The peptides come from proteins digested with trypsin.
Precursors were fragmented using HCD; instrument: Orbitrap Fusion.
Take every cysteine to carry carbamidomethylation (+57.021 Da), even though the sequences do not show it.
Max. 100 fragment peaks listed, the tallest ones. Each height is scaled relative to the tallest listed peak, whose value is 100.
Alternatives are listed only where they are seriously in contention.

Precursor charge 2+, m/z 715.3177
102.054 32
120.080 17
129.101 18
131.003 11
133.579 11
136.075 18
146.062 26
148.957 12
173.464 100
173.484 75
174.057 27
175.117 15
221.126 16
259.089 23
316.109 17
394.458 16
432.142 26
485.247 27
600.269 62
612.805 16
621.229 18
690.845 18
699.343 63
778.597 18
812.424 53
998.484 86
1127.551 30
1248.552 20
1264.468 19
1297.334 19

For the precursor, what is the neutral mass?
1428.621 Da; that is (m/z − 1.00728) times 2.

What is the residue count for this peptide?
Residues: 11.

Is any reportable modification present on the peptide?
Yes. To report: acetylation on the N-terminus.

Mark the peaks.
102.054: E immonium, 120.080: F immonium, 136.075: Y immonium, 146.062: a1, 174.057: b1, 175.117: y1, 259.089: internal EE, 316.109: internal EEG, 432.142: b3, 485.247: y3, 600.269: y4, 699.343: y5, 812.424: y6, 998.484: y8

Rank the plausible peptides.
[Acetyl]-MEEGELVDYFR
Estimated confidence: 0.99